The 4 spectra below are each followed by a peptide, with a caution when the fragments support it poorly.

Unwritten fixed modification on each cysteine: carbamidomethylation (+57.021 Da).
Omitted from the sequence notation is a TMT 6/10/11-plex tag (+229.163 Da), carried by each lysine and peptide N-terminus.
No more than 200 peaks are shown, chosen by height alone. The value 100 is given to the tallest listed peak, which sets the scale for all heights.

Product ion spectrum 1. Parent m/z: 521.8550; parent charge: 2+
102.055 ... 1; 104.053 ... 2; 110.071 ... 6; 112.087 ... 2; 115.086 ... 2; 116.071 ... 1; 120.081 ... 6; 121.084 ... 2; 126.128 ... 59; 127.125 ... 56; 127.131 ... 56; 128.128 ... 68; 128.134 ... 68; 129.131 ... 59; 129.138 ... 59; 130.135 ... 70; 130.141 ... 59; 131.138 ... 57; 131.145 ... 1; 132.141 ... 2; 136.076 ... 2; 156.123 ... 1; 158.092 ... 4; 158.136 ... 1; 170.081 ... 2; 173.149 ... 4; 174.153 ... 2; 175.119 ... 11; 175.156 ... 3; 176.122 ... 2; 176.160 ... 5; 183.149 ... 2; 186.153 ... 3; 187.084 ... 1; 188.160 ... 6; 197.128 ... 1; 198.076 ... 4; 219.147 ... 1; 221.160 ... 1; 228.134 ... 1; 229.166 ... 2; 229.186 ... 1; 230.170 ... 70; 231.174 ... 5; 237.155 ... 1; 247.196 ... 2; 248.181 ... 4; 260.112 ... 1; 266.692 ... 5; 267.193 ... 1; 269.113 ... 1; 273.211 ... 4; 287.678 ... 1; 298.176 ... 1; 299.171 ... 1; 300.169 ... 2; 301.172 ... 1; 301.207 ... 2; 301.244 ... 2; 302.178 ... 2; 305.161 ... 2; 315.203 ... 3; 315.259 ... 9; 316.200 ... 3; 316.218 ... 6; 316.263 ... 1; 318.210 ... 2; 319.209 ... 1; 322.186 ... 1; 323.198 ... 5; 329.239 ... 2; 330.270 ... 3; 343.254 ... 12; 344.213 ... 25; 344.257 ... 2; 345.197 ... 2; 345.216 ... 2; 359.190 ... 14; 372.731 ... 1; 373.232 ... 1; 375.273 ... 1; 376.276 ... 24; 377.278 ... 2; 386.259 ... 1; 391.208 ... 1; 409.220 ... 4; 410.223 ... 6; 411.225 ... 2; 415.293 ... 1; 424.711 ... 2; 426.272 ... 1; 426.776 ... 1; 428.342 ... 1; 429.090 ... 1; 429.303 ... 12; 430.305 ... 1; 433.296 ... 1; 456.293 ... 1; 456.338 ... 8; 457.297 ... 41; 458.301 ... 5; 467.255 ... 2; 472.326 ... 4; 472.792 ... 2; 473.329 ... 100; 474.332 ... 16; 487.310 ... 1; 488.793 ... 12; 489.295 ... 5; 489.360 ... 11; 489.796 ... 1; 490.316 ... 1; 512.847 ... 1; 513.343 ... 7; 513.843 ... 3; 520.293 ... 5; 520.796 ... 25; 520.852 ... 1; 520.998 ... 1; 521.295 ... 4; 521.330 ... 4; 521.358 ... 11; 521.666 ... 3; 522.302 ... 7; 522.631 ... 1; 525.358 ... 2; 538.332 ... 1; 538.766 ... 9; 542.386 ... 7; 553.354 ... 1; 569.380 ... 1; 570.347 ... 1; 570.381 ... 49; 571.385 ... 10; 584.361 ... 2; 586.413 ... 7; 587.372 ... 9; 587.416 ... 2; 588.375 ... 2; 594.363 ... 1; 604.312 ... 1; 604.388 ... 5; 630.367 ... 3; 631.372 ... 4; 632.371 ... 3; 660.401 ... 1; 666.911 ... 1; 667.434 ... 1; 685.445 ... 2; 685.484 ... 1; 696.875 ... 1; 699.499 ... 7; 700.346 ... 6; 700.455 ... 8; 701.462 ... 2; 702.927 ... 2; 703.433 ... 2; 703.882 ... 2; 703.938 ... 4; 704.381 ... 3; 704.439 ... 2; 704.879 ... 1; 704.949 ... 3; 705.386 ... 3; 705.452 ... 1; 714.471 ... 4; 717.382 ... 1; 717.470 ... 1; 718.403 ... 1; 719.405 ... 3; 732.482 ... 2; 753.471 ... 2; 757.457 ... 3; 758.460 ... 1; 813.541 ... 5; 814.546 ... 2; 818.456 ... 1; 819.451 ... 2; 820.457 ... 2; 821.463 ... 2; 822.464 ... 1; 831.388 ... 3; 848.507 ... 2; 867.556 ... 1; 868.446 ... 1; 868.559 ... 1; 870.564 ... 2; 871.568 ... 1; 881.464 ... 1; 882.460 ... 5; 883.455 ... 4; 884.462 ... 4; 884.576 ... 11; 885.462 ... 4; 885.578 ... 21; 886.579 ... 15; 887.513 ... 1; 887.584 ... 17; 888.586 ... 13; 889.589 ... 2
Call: none found

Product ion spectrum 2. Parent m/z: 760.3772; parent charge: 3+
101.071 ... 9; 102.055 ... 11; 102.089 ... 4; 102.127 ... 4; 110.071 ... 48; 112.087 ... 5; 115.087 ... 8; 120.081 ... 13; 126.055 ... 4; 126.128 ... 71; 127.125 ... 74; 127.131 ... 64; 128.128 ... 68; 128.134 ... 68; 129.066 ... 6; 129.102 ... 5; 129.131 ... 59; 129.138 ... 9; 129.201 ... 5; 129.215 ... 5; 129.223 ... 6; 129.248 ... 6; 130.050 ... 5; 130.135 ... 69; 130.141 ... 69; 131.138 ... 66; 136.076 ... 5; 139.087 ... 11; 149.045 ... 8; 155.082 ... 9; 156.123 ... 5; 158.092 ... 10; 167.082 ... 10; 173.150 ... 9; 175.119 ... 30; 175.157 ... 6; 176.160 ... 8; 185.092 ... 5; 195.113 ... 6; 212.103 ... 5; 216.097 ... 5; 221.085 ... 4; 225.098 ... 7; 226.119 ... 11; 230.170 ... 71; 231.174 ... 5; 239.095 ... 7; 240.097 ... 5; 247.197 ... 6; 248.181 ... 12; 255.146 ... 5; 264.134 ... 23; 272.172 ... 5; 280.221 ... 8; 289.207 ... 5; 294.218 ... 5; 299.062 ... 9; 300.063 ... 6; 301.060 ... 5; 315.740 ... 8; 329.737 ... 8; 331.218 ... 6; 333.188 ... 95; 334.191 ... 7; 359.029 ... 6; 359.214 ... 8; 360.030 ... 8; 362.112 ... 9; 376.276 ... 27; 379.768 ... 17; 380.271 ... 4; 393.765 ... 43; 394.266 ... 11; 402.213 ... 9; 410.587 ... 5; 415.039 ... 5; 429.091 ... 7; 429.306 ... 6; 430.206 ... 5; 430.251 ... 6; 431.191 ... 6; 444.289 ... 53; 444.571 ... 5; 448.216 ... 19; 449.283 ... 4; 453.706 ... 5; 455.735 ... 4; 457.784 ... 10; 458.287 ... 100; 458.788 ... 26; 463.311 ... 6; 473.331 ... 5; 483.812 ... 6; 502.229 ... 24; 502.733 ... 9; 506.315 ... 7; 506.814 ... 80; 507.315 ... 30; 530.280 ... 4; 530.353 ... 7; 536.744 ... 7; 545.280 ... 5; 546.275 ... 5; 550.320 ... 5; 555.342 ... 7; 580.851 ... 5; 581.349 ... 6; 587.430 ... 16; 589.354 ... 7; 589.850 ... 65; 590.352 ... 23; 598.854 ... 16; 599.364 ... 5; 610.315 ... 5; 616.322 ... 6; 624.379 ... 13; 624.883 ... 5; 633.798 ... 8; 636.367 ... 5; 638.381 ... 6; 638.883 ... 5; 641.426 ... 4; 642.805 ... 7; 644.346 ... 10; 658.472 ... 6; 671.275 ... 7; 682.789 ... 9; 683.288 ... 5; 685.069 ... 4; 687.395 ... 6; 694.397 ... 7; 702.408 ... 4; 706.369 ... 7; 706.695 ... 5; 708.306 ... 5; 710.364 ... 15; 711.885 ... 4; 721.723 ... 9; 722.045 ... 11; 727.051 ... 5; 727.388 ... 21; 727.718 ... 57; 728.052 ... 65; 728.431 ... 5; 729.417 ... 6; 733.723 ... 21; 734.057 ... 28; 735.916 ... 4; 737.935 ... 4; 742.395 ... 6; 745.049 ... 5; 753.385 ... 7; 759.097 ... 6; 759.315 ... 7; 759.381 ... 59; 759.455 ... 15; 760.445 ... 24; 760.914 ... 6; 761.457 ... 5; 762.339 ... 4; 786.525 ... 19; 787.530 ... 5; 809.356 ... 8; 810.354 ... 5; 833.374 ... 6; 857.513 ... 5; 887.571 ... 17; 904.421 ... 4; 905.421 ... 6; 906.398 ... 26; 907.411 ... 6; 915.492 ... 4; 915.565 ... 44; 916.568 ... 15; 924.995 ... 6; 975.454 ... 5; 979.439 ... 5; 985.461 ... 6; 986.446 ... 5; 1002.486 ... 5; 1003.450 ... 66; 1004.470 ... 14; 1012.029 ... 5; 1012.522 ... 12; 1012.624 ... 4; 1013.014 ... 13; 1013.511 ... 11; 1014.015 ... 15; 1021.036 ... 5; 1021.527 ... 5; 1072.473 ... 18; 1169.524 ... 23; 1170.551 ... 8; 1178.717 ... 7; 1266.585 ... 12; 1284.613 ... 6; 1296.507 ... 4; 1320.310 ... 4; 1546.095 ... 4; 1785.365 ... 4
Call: no confident match

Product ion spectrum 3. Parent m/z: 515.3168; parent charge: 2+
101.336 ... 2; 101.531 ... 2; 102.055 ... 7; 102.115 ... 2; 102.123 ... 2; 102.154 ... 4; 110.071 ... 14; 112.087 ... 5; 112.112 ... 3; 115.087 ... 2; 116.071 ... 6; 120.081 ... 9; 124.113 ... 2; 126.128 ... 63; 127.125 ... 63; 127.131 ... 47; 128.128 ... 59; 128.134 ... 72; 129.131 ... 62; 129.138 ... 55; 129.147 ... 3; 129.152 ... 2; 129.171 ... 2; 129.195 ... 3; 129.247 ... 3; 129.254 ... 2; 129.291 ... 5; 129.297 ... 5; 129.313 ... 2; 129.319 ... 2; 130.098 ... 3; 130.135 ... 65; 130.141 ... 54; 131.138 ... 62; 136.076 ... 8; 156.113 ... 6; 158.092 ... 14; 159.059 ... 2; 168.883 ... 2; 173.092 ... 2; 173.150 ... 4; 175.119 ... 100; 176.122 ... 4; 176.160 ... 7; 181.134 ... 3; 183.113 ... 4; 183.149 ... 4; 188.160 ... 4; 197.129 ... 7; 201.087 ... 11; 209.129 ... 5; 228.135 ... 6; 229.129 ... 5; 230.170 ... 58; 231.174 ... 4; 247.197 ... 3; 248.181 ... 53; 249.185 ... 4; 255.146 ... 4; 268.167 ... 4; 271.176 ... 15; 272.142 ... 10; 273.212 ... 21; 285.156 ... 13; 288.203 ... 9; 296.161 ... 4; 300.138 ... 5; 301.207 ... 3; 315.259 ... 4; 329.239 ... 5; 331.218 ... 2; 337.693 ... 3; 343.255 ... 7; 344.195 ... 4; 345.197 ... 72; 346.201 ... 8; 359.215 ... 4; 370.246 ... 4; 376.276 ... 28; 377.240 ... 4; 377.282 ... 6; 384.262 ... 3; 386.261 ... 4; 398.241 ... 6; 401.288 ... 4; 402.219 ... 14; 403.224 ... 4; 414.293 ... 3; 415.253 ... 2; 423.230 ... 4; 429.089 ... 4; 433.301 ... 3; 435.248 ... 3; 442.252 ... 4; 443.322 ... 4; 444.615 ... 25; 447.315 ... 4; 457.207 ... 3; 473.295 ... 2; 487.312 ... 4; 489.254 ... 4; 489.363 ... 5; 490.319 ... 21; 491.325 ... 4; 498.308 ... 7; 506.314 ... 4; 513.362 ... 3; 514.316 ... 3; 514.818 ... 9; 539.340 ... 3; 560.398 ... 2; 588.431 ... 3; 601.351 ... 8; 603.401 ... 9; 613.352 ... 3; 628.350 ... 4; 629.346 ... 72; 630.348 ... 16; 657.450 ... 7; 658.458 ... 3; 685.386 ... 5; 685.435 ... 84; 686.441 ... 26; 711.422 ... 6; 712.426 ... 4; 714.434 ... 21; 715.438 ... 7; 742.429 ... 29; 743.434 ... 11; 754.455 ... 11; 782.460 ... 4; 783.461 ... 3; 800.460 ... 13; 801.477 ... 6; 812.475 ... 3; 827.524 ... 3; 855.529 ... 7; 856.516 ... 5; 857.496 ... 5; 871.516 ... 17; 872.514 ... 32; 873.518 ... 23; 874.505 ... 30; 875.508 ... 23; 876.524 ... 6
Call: VGDQILR
Conf.: doubtful
Alternative assignments: GQDVLLR, doubtful
Peak labels (best match):
- y1+, 175.119
- b4+, 629.346
- tag reporter, 128.134
- tag reporter, 130.135
- tag reporter, 127.125
- tag reporter, 126.128
- tag reporter, 131.138
- tag reporter, 129.131
- tag reporter, 128.128
- whole tag, 230.170
- tag reporter, 129.138
- tag reporter, 130.141
- tag reporter, 127.131
- b5+, 742.429
- a5+, 714.434
- b4+ isotope, 630.348
- y2-NH3+, 271.176
- y1-NH3+, 158.092
- b5+ isotope, 743.434
- y2+, 288.203
- a4+, 601.351
- a5+ isotope, 715.438
- imm. R-NH3, 112.087
- b1+, 329.239
- whole tag isotope, 231.174
- b2+, 386.261
- y3+, 401.288
- y1+ isotope, 176.122
- prec-H2O++, 506.314
- y3-NH3+, 384.262
- a3+, 473.295

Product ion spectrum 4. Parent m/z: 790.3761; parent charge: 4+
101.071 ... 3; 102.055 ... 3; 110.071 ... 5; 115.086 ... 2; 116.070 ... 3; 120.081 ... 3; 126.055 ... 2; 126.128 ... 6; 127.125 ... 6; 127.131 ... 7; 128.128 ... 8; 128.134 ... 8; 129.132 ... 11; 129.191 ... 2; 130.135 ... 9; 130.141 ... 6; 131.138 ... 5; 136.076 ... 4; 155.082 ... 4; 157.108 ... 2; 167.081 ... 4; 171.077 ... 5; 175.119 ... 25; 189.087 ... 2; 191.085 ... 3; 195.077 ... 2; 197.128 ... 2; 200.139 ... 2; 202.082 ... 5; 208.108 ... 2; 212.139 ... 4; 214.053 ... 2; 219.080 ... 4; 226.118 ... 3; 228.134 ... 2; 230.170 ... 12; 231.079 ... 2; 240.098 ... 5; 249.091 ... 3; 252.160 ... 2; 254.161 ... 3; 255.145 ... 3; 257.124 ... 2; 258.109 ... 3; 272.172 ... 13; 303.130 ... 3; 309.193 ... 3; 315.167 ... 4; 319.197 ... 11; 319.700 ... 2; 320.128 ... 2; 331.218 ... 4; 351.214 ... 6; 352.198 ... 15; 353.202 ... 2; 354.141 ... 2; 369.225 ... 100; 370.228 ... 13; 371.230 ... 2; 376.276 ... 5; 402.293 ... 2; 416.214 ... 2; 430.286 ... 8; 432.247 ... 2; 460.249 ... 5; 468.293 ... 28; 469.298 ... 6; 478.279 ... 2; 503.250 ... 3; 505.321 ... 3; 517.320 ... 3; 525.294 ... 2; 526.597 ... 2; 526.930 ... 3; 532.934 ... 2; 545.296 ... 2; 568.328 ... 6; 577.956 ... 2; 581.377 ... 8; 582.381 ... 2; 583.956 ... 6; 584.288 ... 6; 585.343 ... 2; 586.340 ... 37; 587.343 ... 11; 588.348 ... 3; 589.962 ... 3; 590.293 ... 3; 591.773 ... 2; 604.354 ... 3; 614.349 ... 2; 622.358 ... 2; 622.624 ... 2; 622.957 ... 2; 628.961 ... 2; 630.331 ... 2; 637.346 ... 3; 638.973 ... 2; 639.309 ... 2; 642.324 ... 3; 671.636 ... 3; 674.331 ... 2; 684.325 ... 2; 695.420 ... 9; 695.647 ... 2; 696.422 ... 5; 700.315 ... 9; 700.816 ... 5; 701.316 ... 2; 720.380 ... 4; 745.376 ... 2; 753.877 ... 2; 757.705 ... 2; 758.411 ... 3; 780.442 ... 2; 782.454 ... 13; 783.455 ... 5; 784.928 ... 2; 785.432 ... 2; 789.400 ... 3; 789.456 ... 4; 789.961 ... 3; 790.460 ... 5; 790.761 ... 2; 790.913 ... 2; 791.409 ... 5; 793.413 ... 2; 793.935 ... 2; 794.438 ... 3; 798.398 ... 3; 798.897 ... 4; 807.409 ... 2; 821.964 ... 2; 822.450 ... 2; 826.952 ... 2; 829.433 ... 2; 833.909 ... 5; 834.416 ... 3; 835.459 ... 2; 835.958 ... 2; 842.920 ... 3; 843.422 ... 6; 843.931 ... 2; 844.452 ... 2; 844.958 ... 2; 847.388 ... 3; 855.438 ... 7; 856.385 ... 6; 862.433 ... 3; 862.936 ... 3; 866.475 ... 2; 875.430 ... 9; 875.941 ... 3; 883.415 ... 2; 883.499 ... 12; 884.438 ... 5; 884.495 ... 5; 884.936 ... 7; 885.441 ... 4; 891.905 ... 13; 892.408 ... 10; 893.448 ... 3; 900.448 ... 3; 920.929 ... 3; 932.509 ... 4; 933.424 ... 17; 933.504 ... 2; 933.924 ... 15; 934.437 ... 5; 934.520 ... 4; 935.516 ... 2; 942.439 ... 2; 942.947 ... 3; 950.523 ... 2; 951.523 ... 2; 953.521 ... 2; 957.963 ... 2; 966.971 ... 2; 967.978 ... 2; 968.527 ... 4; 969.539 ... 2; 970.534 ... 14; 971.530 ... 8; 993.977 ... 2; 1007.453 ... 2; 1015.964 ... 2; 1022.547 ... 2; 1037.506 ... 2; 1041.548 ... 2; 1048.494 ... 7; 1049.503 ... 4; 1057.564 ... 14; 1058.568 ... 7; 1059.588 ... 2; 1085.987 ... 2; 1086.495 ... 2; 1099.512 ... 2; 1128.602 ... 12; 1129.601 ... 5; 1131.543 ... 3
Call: TVSS[Phospho]PPTS[Phospho]PRPGSAATM[Oxidation]ASSTSNIVPPR
Conf.: leaning
Alternative assignments: TVSSPPT[Phospho]S[Phospho]PRPGSAATM[Oxidation]ASSTSNIVPPR, doubtful; TVSS[Phospho]PPT[Phospho]SPRPGSAATM[Oxidation]ASSTSNIVPPR, doubtful; TVSS[Phospho]PPTSPRPGS[Phospho]AATM[Oxidation]ASSTSNIVPPR, doubtful
Peak labels (best match):
- y3+, 369.225
- b4-H3PO4+, 586.340
- y4+, 468.293
- y1+, 175.119
- b16-H2O++, 933.424
- y3-NH3+, 352.198
- b16-H2O++ isotope, 933.924
- y10+, 1057.564
- y9+, 970.534
- y7+, 782.454
- y2+, 272.172
- y3+ isotope, 370.228
- b15++, 891.905
- whole tag, 230.170
- y8+, 883.499
- y11+, 1128.602
- tag reporter, 129.132
- b4-H3PO4+ isotope, 587.343
- b15++ isotope, 892.408
- y6+, 695.420
- tag reporter, 130.135
- b10++, 700.315
- b2+, 430.286
- y5+, 581.377
- tag reporter, 128.128
- y9+ isotope, 971.530
- tag reporter, 128.134
- b8-H3PO4+, 1048.494
- tag reporter, 127.131
- y10+ isotope, 1058.568
- tag reporter, 126.128
- tag reporter, 127.125
- tag reporter, 130.141
- y4+ isotope, 469.298
- b14++, 856.385
- y3-H2O+, 351.214
- y11+ isotope, 1129.601
- tag reporter, 131.138
- y6+ isotope, 696.422
- y7+ isotope, 783.455
- internal ST-H2O, 171.077
- b10++ isotope, 700.816
- internal SN, 202.082
- y8+ isotope, 884.495
- b1+, 331.218
- internal M[Oxidation]A, 219.080
- internal PG, 155.082
- internal SNI, 315.167
- b8-H3PO4+ isotope, 1049.503
- internal TM[Oxidation], 249.091
- b3+, 517.320
- b16-H3PO4++, 893.448
- internal M[Oxidation]A-CO, 191.085
- b14-H2O++, 847.388
- b4-H3PO4+ 2nd isotope, 588.348
- b15-H3PO4++, 842.920
- y2-H2O+, 254.161
- y2-NH3+, 255.145
- internal TSN, 303.130
- y3-NH3+ isotope, 353.202
- internal TM[Oxidation]-H2O, 231.079
- internal VP, 197.128
- internal NI-CO, 200.139
- y8-NH3+, 866.475
- y5+ isotope, 582.381
- b10++ 2nd isotope, 701.316
- b6-H3PO4+, 780.442
- internal NI, 228.134
- internal TSNI, 416.214
- a2+, 402.293
- y1-H2O+, 157.108
- internal ATM[Oxidation], 320.128
- internal ST, 189.087
- y3+ 2nd isotope, 371.230

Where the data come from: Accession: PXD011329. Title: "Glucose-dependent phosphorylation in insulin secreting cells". The sample under study is from Rattus norvegicus. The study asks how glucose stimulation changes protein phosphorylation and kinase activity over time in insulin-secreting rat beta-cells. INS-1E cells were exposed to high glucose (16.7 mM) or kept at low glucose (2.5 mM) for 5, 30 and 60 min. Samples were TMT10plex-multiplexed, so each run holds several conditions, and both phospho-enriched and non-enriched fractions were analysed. Digestion enzyme: trypsin. The data come from LTQ Orbitrap Elite.